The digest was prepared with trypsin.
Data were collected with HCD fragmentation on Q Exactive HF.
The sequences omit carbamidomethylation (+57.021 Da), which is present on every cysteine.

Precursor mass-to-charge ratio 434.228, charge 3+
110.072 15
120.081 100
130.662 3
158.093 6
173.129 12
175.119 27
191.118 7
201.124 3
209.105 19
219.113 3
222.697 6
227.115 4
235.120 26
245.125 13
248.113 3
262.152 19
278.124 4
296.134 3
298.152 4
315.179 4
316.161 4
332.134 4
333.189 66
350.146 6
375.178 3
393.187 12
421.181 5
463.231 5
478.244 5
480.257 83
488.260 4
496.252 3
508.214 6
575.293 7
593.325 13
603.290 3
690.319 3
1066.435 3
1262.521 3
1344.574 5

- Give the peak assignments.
  120.081: imm(F)
480.257: y4
333.189: y3
175.119: y1
235.120: int(PH)
262.152: y2
209.105: int(HA)
110.072: imm(H)
245.125: y2-NH3
593.325: y11(2+)
173.129: int(SL-CO)
393.187: a4
191.118: int(FA-CO)
158.093: y1-NH3
350.146: b3
508.214: b5
463.231: y4-NH3
421.181: b4
332.134: b3-H2O
315.179: y3-H2O
316.161: y3-NH3
278.124: int(HAS-H2O)
219.113: int(FA)
296.134: int(HAS)
201.124: int(SL)
603.290: b6-H2O
690.319: b7-H2O

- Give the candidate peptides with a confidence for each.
  #1 DPHASLSLFASR	near certain

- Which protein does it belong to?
  Uncharacterized protein (SMACR_04858, A0A8S9A0I2), residues 183 to 194.

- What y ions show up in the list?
  y1, y2, y3, y4 and y11.

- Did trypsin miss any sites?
  None present.

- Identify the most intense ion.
  The ion observed at m/z 120.081 is imm(F). It represents the immonium ion of phenylalanine.